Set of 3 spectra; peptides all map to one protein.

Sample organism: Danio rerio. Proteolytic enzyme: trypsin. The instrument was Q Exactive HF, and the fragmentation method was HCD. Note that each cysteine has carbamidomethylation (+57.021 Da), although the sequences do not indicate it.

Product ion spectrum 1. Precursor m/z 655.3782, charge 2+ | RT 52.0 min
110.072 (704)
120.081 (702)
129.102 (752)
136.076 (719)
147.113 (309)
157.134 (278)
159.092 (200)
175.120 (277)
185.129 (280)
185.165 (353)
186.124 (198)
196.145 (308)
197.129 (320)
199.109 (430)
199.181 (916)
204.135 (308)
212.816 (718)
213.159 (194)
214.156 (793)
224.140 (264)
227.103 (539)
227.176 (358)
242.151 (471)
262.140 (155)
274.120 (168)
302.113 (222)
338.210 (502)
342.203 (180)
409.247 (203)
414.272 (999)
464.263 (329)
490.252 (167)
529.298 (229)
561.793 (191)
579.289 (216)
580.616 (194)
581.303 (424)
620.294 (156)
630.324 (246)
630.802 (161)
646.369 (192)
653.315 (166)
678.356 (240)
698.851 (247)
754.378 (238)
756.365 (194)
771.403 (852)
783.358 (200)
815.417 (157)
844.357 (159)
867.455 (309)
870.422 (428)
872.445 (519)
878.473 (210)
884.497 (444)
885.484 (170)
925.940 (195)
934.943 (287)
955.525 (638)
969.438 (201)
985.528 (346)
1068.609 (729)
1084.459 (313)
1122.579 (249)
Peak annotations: 147.11 (y1); 204.14 (y2); 414.27 (y4); 529.30 (y5); 771.40 (y7); 955.53 (y9); 1068.61 (y10); 242.15 (b2); 129.10 (y1-H2O); 186.12 (y2-H2O); 754.38 (y7-NH3); 867.46 (y8-NH3); 224.14 (b2-H2O); 338.21 (b3-NH3); 409.25 (b4-NH3); 878.47 (b8-H2O); 214.16 (a2); 646.37 (parent-H2O++)
Leading candidate: QIIAINQDPLGK
Confidence: 99%

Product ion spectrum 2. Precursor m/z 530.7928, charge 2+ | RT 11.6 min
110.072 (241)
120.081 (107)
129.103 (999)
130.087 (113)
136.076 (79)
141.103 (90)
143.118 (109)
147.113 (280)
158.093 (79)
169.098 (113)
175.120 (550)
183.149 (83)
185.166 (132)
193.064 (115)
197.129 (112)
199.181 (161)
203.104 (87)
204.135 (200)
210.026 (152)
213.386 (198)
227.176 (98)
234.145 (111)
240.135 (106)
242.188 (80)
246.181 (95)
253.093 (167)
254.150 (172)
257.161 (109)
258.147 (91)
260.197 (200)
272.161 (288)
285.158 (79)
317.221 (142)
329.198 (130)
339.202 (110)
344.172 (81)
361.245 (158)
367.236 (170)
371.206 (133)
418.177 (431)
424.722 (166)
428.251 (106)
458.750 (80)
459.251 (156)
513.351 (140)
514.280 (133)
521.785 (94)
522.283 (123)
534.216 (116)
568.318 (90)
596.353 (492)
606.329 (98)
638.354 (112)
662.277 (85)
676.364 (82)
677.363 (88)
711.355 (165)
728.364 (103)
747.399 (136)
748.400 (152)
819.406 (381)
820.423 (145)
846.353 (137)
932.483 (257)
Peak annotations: 147.11 (y1); 234.15 (y2); 371.21 (y3); 819.41 (y7); 932.48 (y8); 242.19 (b2); 428.25 (b4); 129.10 (y1-H2O); 130.09 (y1-NH3); 521.79 (parent-H2O++); 522.28 (parent-NH3++); 110.07 (imm H); 136.08 (imm Y)
Leading candidate: KLADYVHSK
Confidence: 99%

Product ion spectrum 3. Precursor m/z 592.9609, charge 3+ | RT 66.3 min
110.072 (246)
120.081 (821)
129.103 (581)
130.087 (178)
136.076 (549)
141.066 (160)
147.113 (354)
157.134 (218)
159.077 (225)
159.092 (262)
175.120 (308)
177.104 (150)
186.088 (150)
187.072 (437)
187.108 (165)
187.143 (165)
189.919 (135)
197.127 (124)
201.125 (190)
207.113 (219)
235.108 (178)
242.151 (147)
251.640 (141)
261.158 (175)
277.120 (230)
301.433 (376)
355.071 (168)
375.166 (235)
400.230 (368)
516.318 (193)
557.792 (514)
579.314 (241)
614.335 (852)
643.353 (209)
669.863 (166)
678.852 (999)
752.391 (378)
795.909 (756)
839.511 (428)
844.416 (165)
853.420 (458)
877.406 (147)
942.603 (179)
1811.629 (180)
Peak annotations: 175.12 (y1); 643.35 (y6); 400.23 (y7++); 557.79 (y9++); 614.34 (y10++); 678.85 (y11++); 752.39 (y12++); 795.91 (y13++); 853.42 (y14++); 187.07 (b2); 844.42 (y14-H2O++); 159.08 (a2); 201.13 (internal LS); 207.11 (internal SF-CO); 235.11 (internal SF); 277.12 (internal FE); 120.08 (imm F); 159.09 (imm W)
Leading candidate: ADSFELWERPLSGNR
Confidence: 99%

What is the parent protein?
Alpha-galactosidase (gla, F1Q5G5).

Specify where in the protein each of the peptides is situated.
KLADYVHSK (108-116), QIIAINQDPLGK (304-315), ADSFELWERPLSGNR (323-337).

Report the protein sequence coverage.
9% (36 of 409 residues).